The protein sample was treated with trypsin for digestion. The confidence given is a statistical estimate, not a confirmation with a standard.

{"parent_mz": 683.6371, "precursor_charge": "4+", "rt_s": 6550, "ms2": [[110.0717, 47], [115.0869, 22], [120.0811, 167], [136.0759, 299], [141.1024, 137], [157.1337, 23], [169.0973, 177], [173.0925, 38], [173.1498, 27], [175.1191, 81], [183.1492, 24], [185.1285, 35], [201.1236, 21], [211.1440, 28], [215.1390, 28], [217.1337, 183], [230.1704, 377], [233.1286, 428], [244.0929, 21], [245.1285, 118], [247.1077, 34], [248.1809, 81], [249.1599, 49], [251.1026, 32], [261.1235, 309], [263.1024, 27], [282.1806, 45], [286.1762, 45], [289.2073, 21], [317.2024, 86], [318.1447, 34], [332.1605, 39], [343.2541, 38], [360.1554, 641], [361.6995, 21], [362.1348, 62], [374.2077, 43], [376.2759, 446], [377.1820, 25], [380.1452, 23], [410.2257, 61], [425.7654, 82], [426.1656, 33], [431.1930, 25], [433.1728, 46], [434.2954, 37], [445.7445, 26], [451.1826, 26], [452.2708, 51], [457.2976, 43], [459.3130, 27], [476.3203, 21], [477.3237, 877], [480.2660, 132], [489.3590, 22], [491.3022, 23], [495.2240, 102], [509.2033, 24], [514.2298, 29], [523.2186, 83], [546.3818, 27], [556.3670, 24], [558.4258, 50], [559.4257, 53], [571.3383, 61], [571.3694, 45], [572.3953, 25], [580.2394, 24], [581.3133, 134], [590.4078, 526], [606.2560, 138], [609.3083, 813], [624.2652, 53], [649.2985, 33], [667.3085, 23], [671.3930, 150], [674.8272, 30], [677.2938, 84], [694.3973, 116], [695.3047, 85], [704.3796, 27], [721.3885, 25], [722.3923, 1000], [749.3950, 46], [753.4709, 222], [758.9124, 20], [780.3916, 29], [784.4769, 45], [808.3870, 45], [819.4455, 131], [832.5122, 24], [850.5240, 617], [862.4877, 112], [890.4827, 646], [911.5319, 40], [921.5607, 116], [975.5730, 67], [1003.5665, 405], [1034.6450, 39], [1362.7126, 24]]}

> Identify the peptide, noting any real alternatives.
1. [+229.1629]-SYELPALPFDYTALAPYITK[+229.1629]	strong, 90%

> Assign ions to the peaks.
- b_4, 722.3923
- y_2, 477.3237
- b_3, 609.3083
- b_6, 890.4827
- int. PFD, 360.1554
- y_5, 850.5240
- y_3, 590.4078
- y_1, 376.2759
- int. PY-CO, 233.1286
- b_7, 1003.5665
- intact tag, 230.1704
- int. PY, 261.1235
- imm Y, 136.0759
- y_4, 753.4709
- int. PF-CO, 217.1337
- int. PA, 169.0973
- imm F, 120.0811
- int. PA-CO, 141.1024
- a_3, 581.3133
- b_2, 480.2660
- b_5, 819.4455
- int. PF, 245.1285
- a_4, 694.3973
- y_6, 921.5607
- a_6, 862.4877
- b_1, 317.2024
- int. PFDYTA, 695.3047
- int. PFDY, 523.2186
- y_5++, 425.7654
- a_7, 975.5730
- int. DYT-H2O, 362.1348
- int. PFDYT, 624.2652
- a_2, 452.2708
- int. LPA, 282.1806
- int. TAL, 286.1762
- int. PYI, 374.2077
- int. APY, 332.1605
- y_7, 1034.6450
- int. TA, 173.0925
- int. AL, 185.1285
- int. FDY, 426.1656
- int. LP, 211.1440
- int. IT, 215.1390
- b_4-H2O, 704.3796
- y_2-H2O, 459.3130
- int. FD, 263.1024
- int. DYTA, 451.1826
- y_3-H2O, 572.3953
- b_10, 1362.7126
- int. LP-CO, 183.1492
- y_5-H2O, 832.5122
- int. DYT, 380.1452
- int. AL-CO, 157.1337
- a_1, 289.2073

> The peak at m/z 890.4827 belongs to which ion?
The peak at m/z 890.4827 belongs to b_6, i.e. the first 6 residues (SYELPA), charge 1+.

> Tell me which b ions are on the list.
b1, b2, b3, b4, b5, b6, b7 and b10.